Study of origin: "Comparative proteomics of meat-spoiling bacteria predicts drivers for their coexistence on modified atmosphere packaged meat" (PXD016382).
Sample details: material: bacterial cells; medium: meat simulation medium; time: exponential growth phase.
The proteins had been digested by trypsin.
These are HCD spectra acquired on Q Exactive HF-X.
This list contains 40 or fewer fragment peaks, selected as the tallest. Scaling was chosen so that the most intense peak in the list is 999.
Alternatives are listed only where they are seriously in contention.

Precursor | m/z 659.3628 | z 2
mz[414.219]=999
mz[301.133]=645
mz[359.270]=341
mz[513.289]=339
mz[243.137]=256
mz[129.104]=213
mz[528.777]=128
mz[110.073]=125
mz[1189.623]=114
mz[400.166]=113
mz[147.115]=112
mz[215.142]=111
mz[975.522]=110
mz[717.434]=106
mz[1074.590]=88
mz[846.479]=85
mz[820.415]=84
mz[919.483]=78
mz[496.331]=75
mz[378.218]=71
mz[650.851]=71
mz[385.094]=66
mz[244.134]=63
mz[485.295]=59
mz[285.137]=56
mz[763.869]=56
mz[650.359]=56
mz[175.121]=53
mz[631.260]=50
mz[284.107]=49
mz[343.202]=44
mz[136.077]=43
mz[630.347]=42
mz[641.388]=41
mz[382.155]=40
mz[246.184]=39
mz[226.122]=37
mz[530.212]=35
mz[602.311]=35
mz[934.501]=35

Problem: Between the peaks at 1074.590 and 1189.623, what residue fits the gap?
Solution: The gap comes to 115.033. The residue that fits is aspartate (D), residue mass 115.027.

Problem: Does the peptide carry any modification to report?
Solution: No modifications to list.

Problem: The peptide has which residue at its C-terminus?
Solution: R, arginine.

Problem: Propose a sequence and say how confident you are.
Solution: KDVEEGTILASR - almost certain

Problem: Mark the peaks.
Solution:
y1 175.121
b2-H2O 226.122
b2 244.134
b3 343.202
precursor-H2O++ 650.359
precursor-NH3++ 650.851
y7 717.434
y8 846.479
y9 975.522
y10 1074.590
y11 1189.623

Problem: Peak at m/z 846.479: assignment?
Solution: The ion y8 gives the peak at m/z 846.479; it corresponds to the last 8 residues (EGTILASR), charge 1+.

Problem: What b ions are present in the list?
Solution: b2 and b3.

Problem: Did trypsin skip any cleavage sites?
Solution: 1 found, after K1.